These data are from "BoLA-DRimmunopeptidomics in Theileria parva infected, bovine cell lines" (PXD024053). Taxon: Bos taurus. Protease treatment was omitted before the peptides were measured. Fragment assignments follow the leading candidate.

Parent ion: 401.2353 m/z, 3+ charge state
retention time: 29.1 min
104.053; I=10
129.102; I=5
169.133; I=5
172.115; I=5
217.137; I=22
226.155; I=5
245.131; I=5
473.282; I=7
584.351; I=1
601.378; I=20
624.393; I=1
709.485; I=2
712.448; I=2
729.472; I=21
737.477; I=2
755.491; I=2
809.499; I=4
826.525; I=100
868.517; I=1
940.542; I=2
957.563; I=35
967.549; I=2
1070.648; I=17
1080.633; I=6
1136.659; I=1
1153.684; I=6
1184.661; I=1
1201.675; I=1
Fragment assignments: y4 (473.282), y5 (601.378), y6 (729.472), y7 (826.525), y8 (957.563), y9 (1070.648), b2 (245.131), y5-NH3 (584.351), y6-NH3 (712.448), y7-NH3 (809.499), y8-NH3 (940.542), a2 (217.137), PK internal (226.155), PKKNR internal (624.393), PKKNRI internal (737.477), imm M (104.053)
Candidates, best first:
1. MLMPKKNRIA (very strong)
Modifications: none
Formula: C52H96N16O12S2
Monoisotopic mass: 1200.6835 Da
Matched intensity: 87%
Bond coverage: 6 of 9
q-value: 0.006
From protein: Small ribosomal subunit protein eS10 (RPS10, Q3T0F4)
Protein positions: 1-10
Taxon: Bos taurus
Precursor neutral mass: 1200.684 Da
Order not shown by the fragments: N7-A10